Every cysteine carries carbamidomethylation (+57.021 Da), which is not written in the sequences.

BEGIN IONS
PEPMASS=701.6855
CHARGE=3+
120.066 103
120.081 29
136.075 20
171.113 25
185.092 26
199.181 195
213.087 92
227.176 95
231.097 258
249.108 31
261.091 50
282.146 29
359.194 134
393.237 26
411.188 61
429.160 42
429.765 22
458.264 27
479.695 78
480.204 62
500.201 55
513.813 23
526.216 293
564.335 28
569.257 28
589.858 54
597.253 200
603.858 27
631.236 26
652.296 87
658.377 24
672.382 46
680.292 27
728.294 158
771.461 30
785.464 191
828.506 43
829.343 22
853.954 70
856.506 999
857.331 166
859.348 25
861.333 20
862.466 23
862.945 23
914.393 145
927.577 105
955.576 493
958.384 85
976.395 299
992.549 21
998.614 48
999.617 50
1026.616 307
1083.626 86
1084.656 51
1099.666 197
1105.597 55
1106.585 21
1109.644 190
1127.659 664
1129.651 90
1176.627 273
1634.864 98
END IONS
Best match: FASRPLIAVATPPSEDAMET [90%]
Formula: C92H147N23O31S | Precursor error: -0.3 ppm | Intensity explained: 75% | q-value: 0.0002 | Taxon: Trichoplusia ni | Precursor neutral mass: 2102.035 Da | Order taken from the database: F1-L6, P12-A17
Fragment matches:
120.066	y1
120.081	F immonium
171.113	AV internal
185.092	PS internal
199.181	LI-CO internal
227.176	LI internal
231.097	y2-H2O
249.108	y2
261.091	ME internal
282.146	PPS internal
393.237	b7(2+)
411.188	PPSE internal
429.160	PSED internal
500.201	PSEDA internal
513.813	b10(2+)
526.216	PPSED internal
564.335	b11(2+)
597.253	PPSEDA internal
603.858	b12-H2O(2+)
631.236	PSEDAM internal
672.382	b6
785.464	b7
828.506	a8
853.954	b17-NH3(2+)
856.506	b8
861.333	y8-H2O
862.466	b17(2+)
927.577	a9
955.576	b9
958.384	y9-H2O
976.395	y9
998.614	a10
999.617	a10 13C
1026.616	b10
1099.666	a11
1109.644	b11-H2O
1127.659	b11
1634.864	b16-H2O

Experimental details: The study's record names Spodoptera frugiperda and Trichoplusia ni. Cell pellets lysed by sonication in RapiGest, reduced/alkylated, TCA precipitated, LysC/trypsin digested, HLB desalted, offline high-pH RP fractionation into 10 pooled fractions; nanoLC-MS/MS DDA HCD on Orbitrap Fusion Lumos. Recorded for this sample: strain: High Five; material: cells; extract: tryptic peptides, high pH reversed-phase prefractionated; method: MaxQuant Andromeda peak list, HCD FTMS. The protein sample was treated with trypsin for digestion. Peaks come from MaxQuant's processed lists, in which most multiply charged fragments are given as 1+.